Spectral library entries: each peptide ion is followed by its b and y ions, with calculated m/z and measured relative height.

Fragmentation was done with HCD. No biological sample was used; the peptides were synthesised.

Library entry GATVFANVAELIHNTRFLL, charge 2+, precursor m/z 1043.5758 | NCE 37
[1610.90, 26] "y14",
[1539.86, 39] "y13",
[1425.82, 33] "y12",
[1326.75, 100] "y11",
[1255.72, 35] "y10",
[1126.67, 52] "y9",
[1013.59, 56] "y8",
[900.51, 96] "y7",
[763.45, 45] "y6",
[649.40, 27] "y5",
[329.18, 13] "b4",
[230.11, 74] "b3"

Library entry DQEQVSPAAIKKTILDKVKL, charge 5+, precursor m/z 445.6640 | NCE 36
[1185.79, 1] "y10",
[1057.70, 3] "y9",
[929.60, 6] "y8",
[828.56, 5] "y7",
[769.51, 3] "y14²⁺",
[720.98, 21] "y13²⁺",
[715.47, 15] "y6",
[685.46, 17] "y12²⁺",
[649.94, 5] "y11²⁺",
[602.39, 13] "y5",
[600.26, 22] "b5",
[593.40, 9] "y10²⁺",
[542.35, 24] "y15³⁺",
[529.35, 5] "y9²⁺",
[513.34, 100] "y14³⁺",
[501.19, 46] "b4",
[487.36, 8] "y4",
[480.99, 12] "y13³⁺",
[465.31, 3] "y8²⁺",
[457.31, 5] "y12³⁺",
[433.63, 1] "y11³⁺",
[414.78, 3] "y7²⁺",
[373.14, 34] "b3",
[359.27, 6] "y3",
[358.24, 5] "y6²⁺",
[301.70, 1] "y5²⁺",
[260.20, 35] "y2",
[244.18, 2] "y4²⁺",
[244.09, 70] "b2",
[132.10, 20] "y1"

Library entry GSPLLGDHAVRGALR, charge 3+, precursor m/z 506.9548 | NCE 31
[687.90, 28] "y13²⁺",
[639.38, 42] "y12²⁺",
[582.83, 100] "y11²⁺",
[526.29, 58] "y10²⁺",
[497.78, 4] "y9²⁺",
[468.28, 1] "b5",
[440.27, 33] "y8²⁺",
[416.26, 1] "y4",
[371.74, 1] "y7²⁺",
[355.20, 4] "b4",
[336.22, 1] "y6²⁺",
[288.20, 1] "y2",
[242.11, 3] "b3",
[175.12, 3] "y1",
[145.06, 3] "b2"

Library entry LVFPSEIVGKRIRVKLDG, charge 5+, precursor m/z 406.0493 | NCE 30
[785.48, 40] "y14²⁺",
[748.46, 6] "b13²⁺",
[741.96, 19] "y13²⁺",
[677.44, 43] "y12²⁺",
[620.90, 100] "y11²⁺",
[571.36, 65] "y10²⁺",
[556.34, 30] "y15³⁺",
[542.85, 6] "y9²⁺",
[523.99, 25] "y14³⁺",
[494.98, 16] "y13³⁺",
[478.80, 5] "y8²⁺",
[457.28, 7] "b4",
[451.96, 58] "y12³⁺",
[414.27, 65] "y11³⁺",
[381.24, 10] "y10³⁺",
[360.23, 33] "b3",
[213.16, 74] "b2",
[191.07, 18] "y2"

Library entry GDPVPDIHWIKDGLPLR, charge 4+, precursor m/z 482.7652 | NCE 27
[1097.65, 3] "y9",
[911.57, 3] "y8",
[829.97, 1] "y14²⁺",
[798.48, 5] "y7",
[780.44, 69] "y13²⁺",
[731.91, 5] "y12²⁺",
[674.40, 10] "y11²⁺",
[670.39, 6] "y6",
[617.86, 7] "y10²⁺",
[586.00, 6] "y15³⁺",
[555.36, 6] "y5",
[553.65, 7] "y14³⁺",
[549.33, 8] "y9²⁺",
[520.63, 100] "y13³⁺",
[488.28, 1] "y12³⁺",
[456.29, 1] "y8²⁺",
[449.93, 21] "y11³⁺",
[412.24, 2] "y10³⁺",
[399.75, 3] "y7²⁺",
[385.26, 20] "y3",
[369.18, 1] "b4",
[288.20, 1] "y2",
[270.11, 2] "b3",
[193.13, 5] "y3²⁺",
[175.12, 3] "y1",
[173.06, 12] "b2"

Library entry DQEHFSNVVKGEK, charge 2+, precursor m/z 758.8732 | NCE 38
[1273.65, 3] "y11",
[1144.61, 9] "y10",
[1056.47, 10] "b9",
[1007.55, 26] "y9",
[957.41, 33] "b8",
[860.48, 28] "y8",
[858.34, 33] "b7",
[773.45, 7] "y7",
[744.29, 14] "b6",
[701.36, 2] "y12²⁺",
[659.41, 6] "y6",
[657.26, 30] "b5",
[637.33, 2] "y11²⁺",
[621.30, 4] "b11²⁺",
[572.81, 13] "y10²⁺",
[560.34, 27] "y5",
[510.19, 55] "b4",
[479.21, 2] "b8²⁺",
[461.27, 61] "y4",
[373.14, 11] "b3",
[333.18, 100] "y3",
[276.16, 12] "y2",
[244.09, 47] "b2",
[147.11, 44] "y1"

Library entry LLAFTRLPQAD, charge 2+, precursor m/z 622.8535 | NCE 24
[1131.62, 5] "y10",
[1040.63, 9] "b9",
[1018.53, 100] "y9",
[947.49, 38] "y8",
[912.57, 1] "b8",
[815.51, 43] "b7",
[800.43, 34] "y7",
[702.43, 14] "b6",
[699.38, 10] "y6",
[566.31, 6] "y10²⁺",
[556.33, 28] "b10²⁺",
[546.33, 2] "b5",
[543.28, 11] "y5",
[520.82, 24] "b9²⁺",
[509.77, 13] "y9²⁺",
[474.25, 2] "y8²⁺",
[456.79, 3] "b8²⁺",
[445.28, 6] "b4",
[430.19, 53] "y4",
[333.14, 2] "y3",
[298.21, 33] "b3",
[227.18, 85] "b2",
[205.08, 14] "y2",
[134.04, 4] "y1"

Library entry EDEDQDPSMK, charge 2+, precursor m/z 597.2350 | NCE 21
[1064.42, 2] "y9",
[1047.36, 2] "b9",
[949.39, 18] "y8",
[916.32, 1] "b8",
[820.35, 32] "y7",
[732.23, 13] "b6",
[705.32, 26] "y6",
[617.20, 4] "b5",
[577.27, 64] "y5",
[532.71, 4] "y9²⁺",
[489.15, 5] "b4",
[475.20, 8] "y8²⁺",
[462.24, 100] "y4",
[410.68, 4] "y7²⁺",
[374.12, 6] "b3",
[365.19, 9] "y3",
[353.17, 1] "y6²⁺",
[278.15, 8] "y2",
[245.08, 19] "b2",
[147.11, 20] "y1"

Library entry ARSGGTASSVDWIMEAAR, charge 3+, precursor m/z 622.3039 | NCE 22
[1288.63, 3] "b13",
[1177.57, 2] "y10",
[1175.54, 15] "b12",
[1090.54, 4] "y9",
[991.47, 46] "y8",
[989.46, 32] "b11",
[876.44, 24] "y7",
[874.44, 13] "b10",
[845.90, 1] "b17²⁺",
[810.38, 3] "b16²⁺",
[775.37, 17] "b9",
[774.86, 3] "b15²⁺",
[710.34, 7] "b14²⁺",
[690.36, 45] "y6",
[688.34, 10] "b8",
[668.32, 1] "y12²⁺",
[644.82, 20] "b13²⁺",
[601.31, 11] "b7",
[589.29, 2] "y10²⁺",
[588.28, 40] "b12²⁺",
[577.28, 100] "y5",
[545.77, 2] "y9²⁺",
[530.27, 3] "b6",
[496.24, 4] "y8²⁺",
[495.24, 20] "b11²⁺",
[446.24, 26] "y4",
[438.72, 9] "y7²⁺",
[437.72, 4] "b10²⁺",
[429.22, 4] "b5",
[388.19, 3] "b9²⁺",
[345.68, 4] "y6²⁺",
[344.67, 2] "b8²⁺",
[317.19, 10] "y3",
[301.16, 2] "b7²⁺",
[289.14, 3] "y5²⁺",
[246.16, 7] "y2",
[228.15, 1] "b2",
[175.12, 5] "y1"

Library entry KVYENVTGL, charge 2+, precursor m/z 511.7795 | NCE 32
[891.46, 14] "b8",
[834.44, 19] "b7",
[733.39, 38] "b6",
[634.32, 39] "b5",
[520.28, 12] "b4",
[446.23, 1] "b8²⁺",
[417.72, 7] "b7²⁺",
[391.23, 7] "b3",
[389.24, 2] "y4",
[367.20, 1] "b6²⁺",
[317.66, 2] "b5²⁺",
[290.17, 30] "y3",
[228.17, 5] "b2",
[189.12, 100] "y2",
[132.10, 64] "y1"

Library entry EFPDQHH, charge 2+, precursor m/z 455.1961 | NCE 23
[633.27, 65] "y5",
[536.22, 8] "y4",
[390.67, 8] "y6²⁺",
[317.14, 100] "y5²⁺",
[277.12, 14] "b2",
[156.08, 7] "y1"

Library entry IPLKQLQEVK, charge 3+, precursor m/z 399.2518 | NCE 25
[985.60, 2] "y8",
[872.52, 11] "y7",
[744.43, 9] "y6",
[616.37, 5] "y5",
[580.38, 1] "b5",
[541.83, 100] "y9²⁺",
[525.32, 1] "b9²⁺",
[503.28, 3] "y4",
[493.31, 16] "y8²⁺",
[475.79, 1] "b8²⁺",
[436.76, 12] "y7²⁺",
[375.22, 2] "y3",
[290.69, 1] "b5²⁺",
[246.18, 8] "y2",
[211.14, 7] "b2",
[147.11, 10] "y1"

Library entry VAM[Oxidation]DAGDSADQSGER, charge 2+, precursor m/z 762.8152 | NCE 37
[1207.48, 51] "y12",
[1092.46, 53] "y11",
[1021.42, 100] "y10",
[964.40, 27] "y9",
[849.37, 67] "y8",
[762.34, 20] "y7",
[691.30, 22] "y6",
[576.27, 53] "y5",
[448.22, 18] "y4",
[433.18, 10] "b4",
[361.18, 9] "y3",
[318.15, 11] "b3",
[175.12, 22] "y1",
[171.11, 26] "b2"